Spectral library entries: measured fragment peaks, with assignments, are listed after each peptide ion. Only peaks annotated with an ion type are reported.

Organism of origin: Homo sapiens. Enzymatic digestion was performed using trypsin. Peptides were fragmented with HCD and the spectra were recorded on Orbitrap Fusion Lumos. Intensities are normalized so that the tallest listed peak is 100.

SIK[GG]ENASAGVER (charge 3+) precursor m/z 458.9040
131.081 : 11.5 (int. AS-CO)
159.077 : 6.6 (int. AS)
173.128 : 100.0 (a(2))
175.119 : 23.3 (y(1))
201.123 : 19.4 (b(2))
287.137 : 7.8 (y(2)-NH3)
304.162 : 18.1 (y(2))
372.189 : 9.7 (int. K[GG]E)
403.229 : 11.1 (y(3))
443.225 : 8.9 (y(4)-NH3)
486.231 : 9.8 (int. K[GG]EN)
531.289 : 87.5 (y(5))
618.321 : 70.6 (y(6))
689.356 : 11.7 (y(7))
803.399 : 15.1 (y(8))
932.447 : 6.3 (y(9))
Assignment confidence: 99%